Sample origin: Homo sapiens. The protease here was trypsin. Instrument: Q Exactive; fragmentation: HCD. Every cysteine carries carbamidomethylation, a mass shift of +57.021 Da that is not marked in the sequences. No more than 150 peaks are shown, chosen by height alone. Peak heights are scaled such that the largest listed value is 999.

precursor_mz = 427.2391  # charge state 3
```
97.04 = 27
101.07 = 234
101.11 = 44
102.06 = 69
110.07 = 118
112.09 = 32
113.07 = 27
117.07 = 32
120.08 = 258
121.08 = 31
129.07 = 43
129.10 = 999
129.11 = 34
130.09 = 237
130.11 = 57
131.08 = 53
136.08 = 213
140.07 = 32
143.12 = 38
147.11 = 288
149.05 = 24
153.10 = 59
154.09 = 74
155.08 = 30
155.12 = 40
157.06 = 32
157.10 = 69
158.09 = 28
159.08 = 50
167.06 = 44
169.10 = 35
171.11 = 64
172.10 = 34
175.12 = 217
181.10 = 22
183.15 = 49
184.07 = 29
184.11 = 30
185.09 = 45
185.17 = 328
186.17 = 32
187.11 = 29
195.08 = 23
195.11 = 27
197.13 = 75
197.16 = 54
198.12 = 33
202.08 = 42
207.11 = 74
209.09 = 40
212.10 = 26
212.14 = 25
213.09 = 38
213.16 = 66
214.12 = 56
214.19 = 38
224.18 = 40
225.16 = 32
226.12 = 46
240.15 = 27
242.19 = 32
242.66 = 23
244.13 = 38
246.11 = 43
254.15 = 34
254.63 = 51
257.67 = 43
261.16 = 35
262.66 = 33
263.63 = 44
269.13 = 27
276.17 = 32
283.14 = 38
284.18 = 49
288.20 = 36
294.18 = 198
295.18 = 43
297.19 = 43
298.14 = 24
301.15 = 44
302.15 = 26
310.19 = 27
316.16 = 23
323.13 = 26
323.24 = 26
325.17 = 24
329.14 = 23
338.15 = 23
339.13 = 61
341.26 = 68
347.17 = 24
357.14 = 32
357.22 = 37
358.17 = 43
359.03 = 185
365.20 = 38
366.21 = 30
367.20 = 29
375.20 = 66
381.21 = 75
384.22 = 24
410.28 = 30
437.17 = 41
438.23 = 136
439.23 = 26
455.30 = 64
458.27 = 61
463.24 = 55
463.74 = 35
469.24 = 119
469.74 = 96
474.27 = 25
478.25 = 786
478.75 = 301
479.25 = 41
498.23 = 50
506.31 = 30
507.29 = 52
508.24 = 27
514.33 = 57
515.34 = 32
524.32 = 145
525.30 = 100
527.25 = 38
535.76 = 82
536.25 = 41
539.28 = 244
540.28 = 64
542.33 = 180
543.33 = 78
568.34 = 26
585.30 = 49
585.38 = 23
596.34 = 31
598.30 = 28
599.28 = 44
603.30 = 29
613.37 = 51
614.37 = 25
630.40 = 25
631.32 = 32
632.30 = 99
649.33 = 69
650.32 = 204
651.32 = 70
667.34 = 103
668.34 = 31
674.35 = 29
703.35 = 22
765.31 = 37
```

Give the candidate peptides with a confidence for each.
KIVNSAQTGSFK (0.99)

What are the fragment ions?
101.07 [immonium Q]; 101.11 [a1]; 120.08 [immonium F]; 121.08 [immonium F M+1]; 129.10 [y1-H2O]; 130.09 [y1-NH3]; 130.11 [y1-H2O M+1]; 147.11 [y1]; 214.19 [a2]; 224.18 [b2-H2O]; 225.16 [b2-NH3]; 242.19 [b2]; 246.11 [int TGS]; 262.66 [b5-H2O++]; 276.17 [y2-H2O]; 283.14 [int VNS-H2O]; 294.18 [y2]; 295.18 [y2 M+1]; 301.15 [int VNS]; 323.24 [b3-H2O]; 325.17 [y6-H2O++]; 341.26 [b3]; 358.17 [int AQTG]; 381.21 [y3]; 455.30 [b4]; 514.33 [a5]; 515.34 [a5 M+1]; 524.32 [b5-H2O]; 525.30 [b5-NH3]; 539.28 [y5]; 540.28 [y5 M+1]; 542.33 [b5]; 543.33 [b5 M+1]; 596.34 [b6-NH3]; 613.37 [b6]; 614.37 [b6 M+1]; 649.33 [y6-H2O]; 650.32 [y6-NH3]; 651.32 [y6-NH3 M+1]; 667.34 [y6]; 668.34 [y6 M+1]

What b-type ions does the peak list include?
b2, b3, b4, b5 and b6.

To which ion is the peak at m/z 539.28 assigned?
The peak at m/z 539.28 comes from y5, that is, the last 5 residues (TGSFK), charge 1+.

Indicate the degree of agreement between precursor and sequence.
A theoretical m/z of 427.2383 puts the error at +1.8 ppm.